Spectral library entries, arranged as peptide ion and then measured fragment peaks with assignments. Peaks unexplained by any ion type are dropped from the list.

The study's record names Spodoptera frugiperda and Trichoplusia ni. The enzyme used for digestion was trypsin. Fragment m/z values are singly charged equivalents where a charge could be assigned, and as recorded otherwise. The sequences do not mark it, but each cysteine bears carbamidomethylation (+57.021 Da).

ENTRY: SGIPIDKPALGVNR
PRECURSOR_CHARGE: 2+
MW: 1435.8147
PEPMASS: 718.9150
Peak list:
mz 175.119 abund 21 y1
mz 183.149 abund 94 int IP-28
mz 211.144 abund 19 int IP
mz 244.129 abund 54 int DK
mz 258.145 abund 14 b3
mz 326.170 abund 99 int PID
mz 355.199 abund 21 b4
mz 445.254 abund 22 y4
mz 454.268 abund 66 int PIDK
mz 541.815 abund 16 y10^2
mz 558.336 abund 22 y5
mz 581.341 abund 15 y11-18^2
mz 726.427 abund 578 y7
mz 854.520 abund 157 y8
mz 969.550 abund 225 y9
mz 1082.631 abund 83 y10
mz 1179.688 abund 999 y11
//
Estimated probability: 99%